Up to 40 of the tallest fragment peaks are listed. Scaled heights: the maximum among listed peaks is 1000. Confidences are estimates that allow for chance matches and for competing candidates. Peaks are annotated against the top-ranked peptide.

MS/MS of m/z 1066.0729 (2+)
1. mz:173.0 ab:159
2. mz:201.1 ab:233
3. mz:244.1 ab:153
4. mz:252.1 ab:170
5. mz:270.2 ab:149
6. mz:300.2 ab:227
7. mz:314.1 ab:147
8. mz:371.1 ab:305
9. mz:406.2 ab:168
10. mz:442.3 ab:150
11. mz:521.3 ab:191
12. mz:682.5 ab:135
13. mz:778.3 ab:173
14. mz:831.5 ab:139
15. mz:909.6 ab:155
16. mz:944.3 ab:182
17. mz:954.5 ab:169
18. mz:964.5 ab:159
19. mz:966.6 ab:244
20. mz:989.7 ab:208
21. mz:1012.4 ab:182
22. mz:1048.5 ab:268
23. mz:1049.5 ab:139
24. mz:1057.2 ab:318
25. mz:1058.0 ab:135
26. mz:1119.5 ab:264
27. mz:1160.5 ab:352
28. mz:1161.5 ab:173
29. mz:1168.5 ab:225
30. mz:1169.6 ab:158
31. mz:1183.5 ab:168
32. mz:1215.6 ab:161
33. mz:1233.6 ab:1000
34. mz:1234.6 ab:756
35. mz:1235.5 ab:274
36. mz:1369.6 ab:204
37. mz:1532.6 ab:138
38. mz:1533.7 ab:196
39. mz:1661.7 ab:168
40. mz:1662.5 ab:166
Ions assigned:
270.2 y2
406.2 y3
521.3 y4
778.3 y7
1233.6 y12
1369.6 y13
1532.6 y14
1661.7 y15
831.5 y15²⁺
909.6 y17²⁺
201.1 b2
314.1 b3
371.1 b4
252.1 y2-H2O
1119.5 y11-NH3
1215.6 y12-H2O
173.0 a2
442.3 a5
1057.2 parent-H2O²⁺
1234.6 y12 M+1
1662.5 y15 M+1
Best match: SLIGVEYK[Label:13C(6)15N(2)]PVSATGAEDK[Label:13C(6)15N(2)]DK[Label:13C(6)15N(2)] [secure, 99%]
Calculated monoisotopic mass: 2130.1271 Da
Share of listed intensity explained: 59%
From protein: Bifunctional glutamate/proline--tRNA ligase (EPRS1, P07814)
Protein's organism: Homo sapiens
Observed mass: 2130.131 Da
Stretches of unproven order: S1-L2, P9-T13, G14-E16, D19-K20

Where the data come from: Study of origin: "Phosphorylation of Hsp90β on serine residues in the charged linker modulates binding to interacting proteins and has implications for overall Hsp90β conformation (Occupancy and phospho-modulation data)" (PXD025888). Organism(s): Homo sapiens. Spectrometer: Orbitrap Fusion. Fragments were measured at unit resolution, so match them within 0.5 m/z.